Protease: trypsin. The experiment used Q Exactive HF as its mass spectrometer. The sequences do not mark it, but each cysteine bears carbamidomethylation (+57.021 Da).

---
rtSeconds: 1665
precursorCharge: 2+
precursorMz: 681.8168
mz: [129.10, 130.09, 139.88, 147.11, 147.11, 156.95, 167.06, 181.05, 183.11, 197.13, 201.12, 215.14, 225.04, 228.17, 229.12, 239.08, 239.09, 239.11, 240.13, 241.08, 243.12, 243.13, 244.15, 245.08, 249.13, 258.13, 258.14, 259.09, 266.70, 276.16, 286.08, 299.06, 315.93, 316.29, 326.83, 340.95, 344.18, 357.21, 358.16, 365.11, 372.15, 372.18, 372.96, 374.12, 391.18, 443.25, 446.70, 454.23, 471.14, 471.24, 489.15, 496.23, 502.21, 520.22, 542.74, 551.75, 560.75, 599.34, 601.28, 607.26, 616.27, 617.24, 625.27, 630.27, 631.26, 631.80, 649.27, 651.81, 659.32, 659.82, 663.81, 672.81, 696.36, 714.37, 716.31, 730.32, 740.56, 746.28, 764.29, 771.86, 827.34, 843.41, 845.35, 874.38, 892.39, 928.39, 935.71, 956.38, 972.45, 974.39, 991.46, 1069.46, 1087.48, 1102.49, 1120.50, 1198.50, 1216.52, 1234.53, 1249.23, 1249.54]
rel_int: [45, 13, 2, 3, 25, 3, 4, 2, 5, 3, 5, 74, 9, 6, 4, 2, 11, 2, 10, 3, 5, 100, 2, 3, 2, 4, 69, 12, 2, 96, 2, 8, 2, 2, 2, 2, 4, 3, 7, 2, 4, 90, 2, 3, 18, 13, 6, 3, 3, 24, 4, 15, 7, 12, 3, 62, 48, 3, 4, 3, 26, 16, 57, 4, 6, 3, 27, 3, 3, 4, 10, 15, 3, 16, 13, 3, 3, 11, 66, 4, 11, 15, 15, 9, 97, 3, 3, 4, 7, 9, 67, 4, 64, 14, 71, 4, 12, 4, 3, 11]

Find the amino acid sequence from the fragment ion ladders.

The precursor appears at m/z 681.8168 with charge 2+; its neutral mass is 1361.619 Da.

The y series is read from the C-terminus and starts from water plus a proton (19.018):
y1 147.11: +128.09 = K
y2 276.16: +129.05 = E
y3 391.18: +115.02 = D
y4 520.22: +129.04 = E
y5 649.27: +129.05 = E
y6 764.29: +115.02 = D
y7 892.39: +128.10 = K
y8 991.46: +99.07 = V
y9 1120.50: +129.04 = E
y10 1249.54: +129.04 = E
Remainder from the last y ion to MH+: 113.09 = L/I

b series, N-terminal end first, starting from the mass of a proton (1.007):
b2 243.13: +242.12 = a gap that fits E + L/I, or K + N (order open)
b3 372.18: +129.05 = E
b4 471.24: +99.06 = V
b5 599.34: +128.10 = K
b6 714.37: +115.03 = D
b7 843.41: +129.04 = E
b8 972.45: +129.04 = E
b9 1087.48: +115.03 = D
b10 1216.52: +129.04 = E
From the last b ion up to MH+ less water: 128.10 = K

Matched to LEEVKDEEDEK, 1361.620 Da calc. Note that the steps do not separate L from I.

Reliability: very strong, 99%
Fragment ions:
b2	243.13
y7	892.39
y2	276.16
b3	372.18
a2	215.14
y9	1120.50
y2-H2O	258.14
y8	991.46
y6	764.29
b9	1087.48
y9-H2O++	551.75
y10++	625.27
y9++	560.75
y1-H2O	129.10
y5	649.27
y10-H2O++	616.27
y1	147.11
b4	471.24
y3	391.18
b6	714.37
y8++	496.23
b7	843.41
prec-H2O++	672.81
y9-H2O	1102.49
y1-NH3	130.09
a4	443.25
y4	520.22
b10	1216.52
internal EE	259.09
y10	1249.54
y6-H2O	746.28
y7-H2O	874.38
b8	972.45
internal EEV	358.16
y4-H2O	502.21
y7++	446.70
internal VK	228.17
y5-H2O	631.26
internal EV-CO	201.12
internal DEED	489.15
internal EV	229.12
b10-H2O	1198.50
b9-H2O	1069.46
a3	344.18
b5	599.34
internal EVK	357.21
internal DEE	374.12
internal EE-H2O	241.08
b6-H2O	696.36
internal DE	245.08